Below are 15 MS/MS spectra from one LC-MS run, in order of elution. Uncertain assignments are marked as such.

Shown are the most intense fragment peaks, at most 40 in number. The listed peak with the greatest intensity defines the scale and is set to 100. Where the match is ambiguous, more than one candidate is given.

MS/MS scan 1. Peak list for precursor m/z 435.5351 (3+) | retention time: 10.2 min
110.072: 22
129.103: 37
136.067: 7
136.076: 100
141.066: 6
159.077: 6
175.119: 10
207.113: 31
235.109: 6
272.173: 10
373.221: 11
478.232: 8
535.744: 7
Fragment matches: 110.072 imm H; 136.076 imm Y; 141.066 int. GT-H2O; 159.077 int. GT; 175.119 y1; 207.113 a2; 235.109 b2; 272.173 y2; 373.221 y3; 478.232 y9++; 535.744 y10++
Best match: YADGTEASHTPR, 90%
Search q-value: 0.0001; Taxon: Paracoccus denitrificans; Residues whose order the peaks leave open: Y1-A2, G4-H9

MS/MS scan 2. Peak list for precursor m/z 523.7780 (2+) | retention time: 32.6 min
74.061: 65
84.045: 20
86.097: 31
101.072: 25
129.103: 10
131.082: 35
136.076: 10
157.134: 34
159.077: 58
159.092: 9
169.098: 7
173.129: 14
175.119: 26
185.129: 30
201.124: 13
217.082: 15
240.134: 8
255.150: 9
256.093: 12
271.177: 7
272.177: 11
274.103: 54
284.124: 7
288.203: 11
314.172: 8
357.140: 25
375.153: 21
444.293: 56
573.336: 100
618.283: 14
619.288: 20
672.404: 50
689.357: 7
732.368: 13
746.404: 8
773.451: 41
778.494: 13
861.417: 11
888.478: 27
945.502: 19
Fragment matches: 74.061 a1; 84.045 imm E-H2O; 86.097 imm L/I; 131.082 a2; 159.077 b2; 173.129 int. TV-CO; 175.119 y1; 201.124 int. TV; 217.082 int. DT; 256.093 b3-H2O; 271.177 y2-NH3; 274.103 b3; 288.203 y2; 357.140 b4-H2O; 375.153 b4; 444.293 y4; 573.336 y5; 672.404 y6; 773.451 y7; 888.478 y8; 945.502 y9
Best match: TGDTVEGVIR, 99%
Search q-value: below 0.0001; Taxon: Paracoccus denitrificans; Residues whose order the peaks leave open: G7-V8

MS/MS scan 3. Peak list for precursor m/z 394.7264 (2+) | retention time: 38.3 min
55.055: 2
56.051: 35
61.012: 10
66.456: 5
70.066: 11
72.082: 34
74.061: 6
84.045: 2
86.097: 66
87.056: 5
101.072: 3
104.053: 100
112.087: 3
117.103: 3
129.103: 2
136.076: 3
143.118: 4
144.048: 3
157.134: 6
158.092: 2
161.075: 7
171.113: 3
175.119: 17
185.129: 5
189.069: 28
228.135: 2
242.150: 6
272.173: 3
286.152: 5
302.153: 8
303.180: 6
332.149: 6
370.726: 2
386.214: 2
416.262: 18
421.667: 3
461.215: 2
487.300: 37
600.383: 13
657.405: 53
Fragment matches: 84.045 imm Q-NH3; 86.097 imm L/I; 101.072 imm Q; 104.053 imm M; 112.087 imm R-NH3; 143.118 int. GL-CO; 157.134 int. LA-CO; 158.092 y1-NH3; 161.075 a2; 171.113 int. GL; 175.119 y1; 185.129 int. LA; 189.069 b2; 242.150 int. LQ; 286.152 y2-NH3; 302.153 b3; 303.180 y2; 386.214 parent-NH3++; 416.262 y3; 487.300 y4; 600.383 y5; 657.405 y6
Best match: MGLALQR, 99%
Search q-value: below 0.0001; Taxon: Paracoccus denitrificans; Residues whose order the peaks leave open: none

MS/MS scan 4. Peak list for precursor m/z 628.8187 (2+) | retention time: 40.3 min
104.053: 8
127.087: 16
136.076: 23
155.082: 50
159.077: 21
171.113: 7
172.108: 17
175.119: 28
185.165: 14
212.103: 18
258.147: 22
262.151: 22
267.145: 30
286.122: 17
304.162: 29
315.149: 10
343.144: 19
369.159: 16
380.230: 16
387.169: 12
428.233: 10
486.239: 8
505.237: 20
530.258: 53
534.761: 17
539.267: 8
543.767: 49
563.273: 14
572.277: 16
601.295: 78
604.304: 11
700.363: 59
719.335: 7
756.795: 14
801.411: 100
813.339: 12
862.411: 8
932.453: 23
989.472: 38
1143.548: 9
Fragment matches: 104.053 imm M; 127.087 int. GP-CO; 155.082 int. GP; 171.113 b2; 175.119 y1; 212.103 int. GPG; 286.122 int. PGM; 304.162 y2; 343.144 int. GPGM; 387.169 int. PGMT; 486.239 y9-H2O++; 530.258 y4; 534.761 y10-H2O++; 539.267 b6-H2O; 543.767 y10++; 563.273 y11-H2O++; 572.277 y11++; 601.295 y5; 700.363 y6; 801.411 y7; 932.453 y8; 989.472 y9; 1143.548 y11
Best match: IGPGMTVAPEER, 99%
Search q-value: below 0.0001; Taxon: Paracoccus denitrificans; Residues whose order the peaks leave open: P9-E10

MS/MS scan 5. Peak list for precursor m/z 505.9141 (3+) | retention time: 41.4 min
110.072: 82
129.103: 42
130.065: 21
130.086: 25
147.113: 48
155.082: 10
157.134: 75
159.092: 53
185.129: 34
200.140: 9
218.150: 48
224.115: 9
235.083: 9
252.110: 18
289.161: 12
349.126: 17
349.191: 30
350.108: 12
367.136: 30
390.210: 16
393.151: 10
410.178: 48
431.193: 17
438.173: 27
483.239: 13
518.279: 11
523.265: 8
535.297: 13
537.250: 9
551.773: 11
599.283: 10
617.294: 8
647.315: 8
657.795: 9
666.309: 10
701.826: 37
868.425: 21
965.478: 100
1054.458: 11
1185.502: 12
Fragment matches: 110.072 imm H; 129.103 y1-H2O; 130.086 y1-NH3; 147.113 y1; 155.082 int. PG; 157.134 a2; 185.129 b2; 200.140 y2-H2O; 218.150 y2; 224.115 int. NH-CO; 252.110 int. NH; 349.191 y3; 367.136 int. DNH; 431.193 int. PGFE; 438.173 int. ADNH; 483.239 y9++; 535.297 y5; 551.773 y10++; 617.294 int. PGFESV; 657.795 y12-NH3++; 666.309 y12++; 701.826 y13++; 868.425 y8; 965.478 y9
Best match: LADNHPGFESVMAK, 99%
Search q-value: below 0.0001; Taxon: Paracoccus denitrificans; Residues whose order the peaks leave open: D3-N4, G7-E9, S10-V11

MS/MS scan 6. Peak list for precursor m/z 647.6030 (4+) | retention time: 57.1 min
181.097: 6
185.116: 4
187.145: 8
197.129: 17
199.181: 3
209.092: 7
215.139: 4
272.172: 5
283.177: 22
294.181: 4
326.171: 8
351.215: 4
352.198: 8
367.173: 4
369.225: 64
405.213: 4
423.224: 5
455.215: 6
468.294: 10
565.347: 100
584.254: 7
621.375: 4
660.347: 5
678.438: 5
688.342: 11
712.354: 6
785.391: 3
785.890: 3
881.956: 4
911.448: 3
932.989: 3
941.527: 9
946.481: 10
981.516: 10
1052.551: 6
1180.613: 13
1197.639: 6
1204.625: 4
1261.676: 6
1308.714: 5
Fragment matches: 185.116 y3++; 187.145 int. LT-CO; 197.129 int. PV; 209.092 b2-H2O; 215.139 int. LT; 272.172 y2; 283.177 y5++; 294.181 int. PPV; 326.171 int. PVE; 351.215 y3-H2O; 352.198 y3-NH3; 367.173 int. TQH; 369.225 y3; 423.224 b4-H2O; 455.215 int. PVEE; 468.294 y4; 565.347 y5; 584.254 int. PVEEE; 621.375 int. PPVAQK; 688.342 b6-H2O; 785.391 b7-H2O; 881.956 b16-H2O++; 941.527 y17++; 946.481 b17-H2O++; 981.516 b9-H2O; 1052.551 b10-H2O; 1180.613 b11-H2O; 1261.676 y11; 1308.714 b12-H2O
Best match: EPLTQHPPVAQKPVEEELPVPPR, 90%
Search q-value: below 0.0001; Taxon: Paracoccus denitrificans; Residues whose order the peaks leave open: E1-H6, P7-K12, P13-L18, P22-R23

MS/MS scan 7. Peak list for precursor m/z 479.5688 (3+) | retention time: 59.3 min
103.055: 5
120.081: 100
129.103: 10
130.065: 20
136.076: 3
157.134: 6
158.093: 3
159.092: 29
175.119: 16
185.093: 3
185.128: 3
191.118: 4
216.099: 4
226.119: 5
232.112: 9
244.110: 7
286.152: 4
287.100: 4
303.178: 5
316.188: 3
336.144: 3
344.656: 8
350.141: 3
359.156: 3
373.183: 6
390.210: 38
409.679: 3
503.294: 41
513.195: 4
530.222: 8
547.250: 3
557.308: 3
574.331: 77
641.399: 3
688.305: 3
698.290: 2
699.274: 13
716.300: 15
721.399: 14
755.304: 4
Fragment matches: 120.081 imm F; 157.134 int. AL-CO; 158.093 y1-NH3; 159.092 imm W; 175.119 y1; 185.128 int. AL; 216.099 int. SQ; 226.119 b2-H2O; 286.152 y2-NH3; 287.100 int. DGN; 303.178 y2; 350.141 b6-NH3++; 359.156 b3; 373.183 y3-NH3; 390.210 y3; 503.294 y4; 513.195 b5-NH3; 530.222 b5; 557.308 y5-NH3; 574.331 y5; 688.305 a6; 698.290 b6-H2O; 699.274 b6-NH3; 716.300 b6; 721.399 y6
Best match: DKDGNWFALSQR, 98%
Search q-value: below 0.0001; Taxon: Paracoccus denitrificans; Residues whose order the peaks leave open: D1-D3, G4-N5

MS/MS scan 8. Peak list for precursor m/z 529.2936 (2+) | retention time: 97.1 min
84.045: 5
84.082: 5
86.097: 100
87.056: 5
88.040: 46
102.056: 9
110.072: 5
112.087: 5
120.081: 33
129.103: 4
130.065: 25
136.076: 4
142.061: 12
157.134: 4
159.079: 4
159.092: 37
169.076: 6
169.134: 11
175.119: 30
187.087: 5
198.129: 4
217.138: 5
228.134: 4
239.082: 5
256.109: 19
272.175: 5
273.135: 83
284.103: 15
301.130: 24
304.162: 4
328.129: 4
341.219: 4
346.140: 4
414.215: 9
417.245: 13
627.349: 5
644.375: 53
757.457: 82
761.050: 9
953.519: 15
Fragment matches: 84.045 imm E-H2O; 86.097 imm L/I; 87.056 a1; 102.056 imm E; 112.087 imm R-NH3; 159.092 imm W; 175.119 y1; 228.134 int. LN; 273.135 a2; 284.103 b2-NH3; 301.130 b2; 304.162 y2; 341.219 int. LNL; 414.215 b3; 417.245 y3; 627.349 y5-NH3; 644.375 y5; 757.457 y6
Best match: NWLNLLER, 99%
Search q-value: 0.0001; Taxon: Paracoccus denitrificans; Residues whose order the peaks leave open: N1-W2, N4-L5

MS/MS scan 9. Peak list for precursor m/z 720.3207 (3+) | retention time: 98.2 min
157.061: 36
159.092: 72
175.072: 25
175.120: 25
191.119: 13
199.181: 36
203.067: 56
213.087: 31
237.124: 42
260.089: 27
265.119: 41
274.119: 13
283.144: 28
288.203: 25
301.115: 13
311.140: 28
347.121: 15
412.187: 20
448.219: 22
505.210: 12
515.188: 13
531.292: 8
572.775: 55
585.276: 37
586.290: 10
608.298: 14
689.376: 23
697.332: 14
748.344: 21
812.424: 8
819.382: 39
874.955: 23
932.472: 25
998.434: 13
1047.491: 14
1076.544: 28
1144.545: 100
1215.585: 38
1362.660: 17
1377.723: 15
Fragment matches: 159.092 imm W; 175.072 a2; 203.067 b2; 213.087 int. PD; 237.124 int. TY-CO; 260.089 b3; 265.119 int. TY; 274.119 int. SW; 283.144 int. YF-CO; 311.140 int. YF; 347.121 b4; 412.187 int. TYF; 448.219 y3; 515.188 b5-H2O; 572.775 y9++; 585.276 y4; 608.298 y10++; 697.332 int. PDIAYH; 748.344 y5; 819.382 y6; 932.472 y7; 1047.491 y8; 1144.545 y9; 1215.585 y10; 1362.660 y11
Best match: SDGSWTYFAPDIAYHWDK, 99%
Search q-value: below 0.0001; Taxon: Paracoccus denitrificans; Residues whose order the peaks leave open: S1-D2, W5-Y7, W16-K18

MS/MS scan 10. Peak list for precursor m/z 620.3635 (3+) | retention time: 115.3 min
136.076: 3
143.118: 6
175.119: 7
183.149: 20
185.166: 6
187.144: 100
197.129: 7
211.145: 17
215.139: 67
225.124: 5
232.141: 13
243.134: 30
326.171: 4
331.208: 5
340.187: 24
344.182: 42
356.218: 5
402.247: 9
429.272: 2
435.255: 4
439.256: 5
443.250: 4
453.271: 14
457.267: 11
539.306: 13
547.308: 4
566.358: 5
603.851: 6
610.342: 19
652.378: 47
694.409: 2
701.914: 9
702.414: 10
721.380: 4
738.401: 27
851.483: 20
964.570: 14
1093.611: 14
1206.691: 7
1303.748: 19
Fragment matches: 175.119 y1; 183.149 int. PL-CO; 187.144 a2; 197.129 b2-H2O; 211.145 int. PL; 215.139 b2; 225.124 int. LE-H2O; 232.141 y2; 243.134 int. LE; 326.171 b3-H2O; 331.208 y3; 340.187 int. PLE; 344.182 b3; 356.218 int. LEI; 402.247 y4; 429.272 a4; 439.256 b4-H2O; 453.271 int. PLEL; 457.267 b4; 539.306 y5; 547.308 y10++; 566.358 int. PLELL; 603.851 y11++; 610.342 y6; 652.378 y12++; 694.409 int. PLELLQ; 701.914 y13++; 702.414 y13++ isotope; 721.380 y7-NH3; 738.401 y7; 851.483 y8; 964.570 y9; 1093.611 y10; 1206.691 y11; 1303.748 y12
Best match: TLEIVPLELLQAHAVGR, 99%
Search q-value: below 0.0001; Taxon: Paracoccus denitrificans; Residues whose order the peaks leave open: T1-L2

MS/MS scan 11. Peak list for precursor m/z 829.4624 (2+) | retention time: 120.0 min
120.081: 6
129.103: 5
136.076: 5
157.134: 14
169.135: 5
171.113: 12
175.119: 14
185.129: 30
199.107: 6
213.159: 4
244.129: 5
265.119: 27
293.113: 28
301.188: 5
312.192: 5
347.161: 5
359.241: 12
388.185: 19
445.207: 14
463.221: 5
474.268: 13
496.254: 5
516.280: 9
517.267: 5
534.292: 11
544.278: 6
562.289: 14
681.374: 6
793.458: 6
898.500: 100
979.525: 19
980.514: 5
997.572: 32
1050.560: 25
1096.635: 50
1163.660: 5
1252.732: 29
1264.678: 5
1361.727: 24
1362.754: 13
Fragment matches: 136.076 imm Y; 157.134 int. LA-CO; 171.113 int. LG; 175.119 y1; 185.129 int. LA; 213.159 int. VI; 265.119 a2; 293.113 b2; 359.241 y3; 388.185 b3-H2O; 445.207 b4-H2O; 463.221 b4; 474.268 y4; 534.292 a5; 544.278 b5-H2O; 562.289 b5; 898.500 y8; 997.572 y9; 1096.635 y10; 1252.732 y12
Best match: EYLGVVVPVIDDLAR, 99%
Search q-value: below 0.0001; Taxon: Paracoccus denitrificans; Residues whose order the peaks leave open: E1-Y2, P8-D11, L13-A14

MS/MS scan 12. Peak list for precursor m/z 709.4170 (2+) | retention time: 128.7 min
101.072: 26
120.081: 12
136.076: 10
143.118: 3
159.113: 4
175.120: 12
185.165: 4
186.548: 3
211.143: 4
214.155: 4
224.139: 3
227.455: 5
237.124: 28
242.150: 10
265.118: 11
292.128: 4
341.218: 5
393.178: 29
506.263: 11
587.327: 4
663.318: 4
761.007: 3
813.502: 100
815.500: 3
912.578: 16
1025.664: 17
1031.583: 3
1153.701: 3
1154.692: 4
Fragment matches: 101.072 imm Q; 136.076 imm Y; 175.120 y1; 211.143 int. PL; 214.155 int. QL-CO; 237.124 a2; 242.150 int. QL; 265.118 b2; 292.128 int. YQ; 341.218 int. QLV; 393.178 b3; 506.263 b4; 587.327 b5-H2O; 813.502 y7; 912.578 y8; 1025.664 y9; 1153.701 y10
Best match: TYQLVPLLMALR, 90%
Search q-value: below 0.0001; Taxon: Paracoccus denitrificans; Residues whose order the peaks leave open: T1-Y2, P6-L11

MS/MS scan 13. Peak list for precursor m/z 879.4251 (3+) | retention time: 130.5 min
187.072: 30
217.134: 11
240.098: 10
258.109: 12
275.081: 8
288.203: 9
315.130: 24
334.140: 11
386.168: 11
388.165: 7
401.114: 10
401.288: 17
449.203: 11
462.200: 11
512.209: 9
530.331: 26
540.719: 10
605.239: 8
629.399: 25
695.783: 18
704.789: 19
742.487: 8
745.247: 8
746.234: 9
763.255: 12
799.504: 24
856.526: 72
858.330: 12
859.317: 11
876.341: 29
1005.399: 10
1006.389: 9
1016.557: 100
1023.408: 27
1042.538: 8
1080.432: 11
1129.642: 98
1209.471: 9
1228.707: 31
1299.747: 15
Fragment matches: 187.072 int. GE; 240.098 b2-H2O; 258.109 b2; 275.081 int. C[Carbamidomethyl]GG; 288.203 y2; 315.130 int. GEQ; 334.140 int. FGE; 386.168 int. GEQA; 388.165 int. LC[Carbamidomethyl]GG; 401.114 b3-NH3; 401.288 y3; 462.200 int. FGEQ; 530.331 y4; 629.399 y5; 742.487 y6; 745.247 b6-H2O; 746.234 b6-NH3; 763.255 b6; 799.504 y7; 856.526 y8; 858.330 b7-H2O; 859.317 b7-NH3; 876.341 b7; 1005.399 b8-H2O; 1006.389 b8-NH3; 1016.557 y9; 1023.408 b8; 1080.432 b9; 1129.642 y10; 1209.471 b10; 1228.707 y11; 1299.747 y12
Best match: QEC[Carbamidomethyl]ETDLFGEQAVLC[Carbamidomethyl]GGLVELIR, 99%
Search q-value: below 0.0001; Taxon: Paracoccus denitrificans; Residues whose order the peaks leave open: Q1-E2, C3-D6, I22-R23

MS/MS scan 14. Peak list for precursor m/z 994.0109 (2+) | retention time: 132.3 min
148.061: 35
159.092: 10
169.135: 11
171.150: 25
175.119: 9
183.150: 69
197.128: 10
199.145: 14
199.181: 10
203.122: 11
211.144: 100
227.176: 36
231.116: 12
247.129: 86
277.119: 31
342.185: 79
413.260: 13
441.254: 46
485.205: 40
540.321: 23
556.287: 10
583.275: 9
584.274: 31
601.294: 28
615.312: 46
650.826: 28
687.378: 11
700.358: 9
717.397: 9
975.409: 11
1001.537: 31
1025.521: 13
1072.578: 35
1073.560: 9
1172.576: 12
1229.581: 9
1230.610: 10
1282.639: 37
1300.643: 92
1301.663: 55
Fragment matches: 148.061 y1; 199.181 a2; 227.176 b2; 247.129 y2; 342.185 int. PLM; 441.254 int. PLMV; 540.321 int. PLMVV; 556.287 b5; 687.378 y6; 700.358 b7; 1025.521 b10; 1172.576 b11; 1229.581 b12; 1282.639 b13-H2O; 1300.643 b13
Best match: ILVDDGSPVEFGAPLMVVE, 99%
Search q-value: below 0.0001; Taxon: Paracoccus denitrificans; Residues whose order the peaks leave open: V3-D5, G6-S7, P8-E10, P14-V17

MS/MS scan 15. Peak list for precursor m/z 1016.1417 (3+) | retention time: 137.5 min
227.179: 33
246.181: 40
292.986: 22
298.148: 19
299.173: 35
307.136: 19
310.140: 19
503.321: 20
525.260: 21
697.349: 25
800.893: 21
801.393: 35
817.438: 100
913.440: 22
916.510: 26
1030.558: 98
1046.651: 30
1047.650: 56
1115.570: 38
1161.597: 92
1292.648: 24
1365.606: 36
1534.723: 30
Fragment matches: 246.181 y2; 299.173 b3; 503.321 y5; 525.260 b5; 697.349 b7; 817.438 y8; 913.440 b9; 916.510 y9; 1030.558 y10; 1365.606 y24-H2O++
Best match: LANPETASEYAWFM[Oxidation]ELM[Oxidation]NVENASAVVK, 70%; or LANPETASEYAW[Oxidation]FM[Oxidation]ELMNVENASAVVK, 20%
Positional isomers that this scan does not fully resolve.

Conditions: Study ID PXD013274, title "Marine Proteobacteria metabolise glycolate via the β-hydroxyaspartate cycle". The sample comes from Paracoccus denitrificans PD1222. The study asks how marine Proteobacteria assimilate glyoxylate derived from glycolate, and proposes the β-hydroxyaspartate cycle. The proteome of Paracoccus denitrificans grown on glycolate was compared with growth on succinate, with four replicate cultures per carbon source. Conditions of this sample: strain: PD1222; material: cells; time: mid-exponential phase; extract: SDS lysate, tryptic peptides (SP3). Protease for the digest: trypsin. Instrument for these spectra: Q Exactive.